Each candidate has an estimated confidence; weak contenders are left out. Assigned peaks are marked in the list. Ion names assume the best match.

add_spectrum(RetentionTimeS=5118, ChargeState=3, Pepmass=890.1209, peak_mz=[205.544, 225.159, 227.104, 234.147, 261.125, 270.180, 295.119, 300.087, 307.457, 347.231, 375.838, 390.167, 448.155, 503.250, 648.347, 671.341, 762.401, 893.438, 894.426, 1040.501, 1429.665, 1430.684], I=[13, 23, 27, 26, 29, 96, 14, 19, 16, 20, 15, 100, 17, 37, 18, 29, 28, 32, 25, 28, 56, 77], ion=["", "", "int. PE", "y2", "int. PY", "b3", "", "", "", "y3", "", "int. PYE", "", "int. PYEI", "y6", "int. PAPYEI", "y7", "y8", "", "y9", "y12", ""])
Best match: GIVLPAPYEIWPEYFMNSDVLSK
Match confidence: probable
Not ruled out: none in contention
Modifications: none; Intensity explained: 71%; Bonds covered: 8 of 22; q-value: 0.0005; From protein: Arylphorin (LOC113516268, Q24995); Measured neutral mass: 2667.341 Da

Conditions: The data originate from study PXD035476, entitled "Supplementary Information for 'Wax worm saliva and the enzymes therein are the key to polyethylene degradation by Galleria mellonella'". The sample under study is from Galleria mellonella. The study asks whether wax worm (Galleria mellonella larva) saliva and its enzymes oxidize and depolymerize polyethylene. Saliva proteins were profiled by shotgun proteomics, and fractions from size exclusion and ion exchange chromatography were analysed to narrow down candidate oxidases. Saliva diluted in Tris-Cl/NaCl/DTT/glycerol buffer; tryptic peptides separated on Easy-nLC 1000 with PepMap C18 (15 cm), 60 min gradient; Q Exactive HF, data-dependent top-15 HCD, positive mode; Sequest/Proteome Discoverer search. Sample details: material: saliva; time: larva; medium: beeswax. Protein cleavage by trypsin. The mass spectrometer was Q Exactive HF.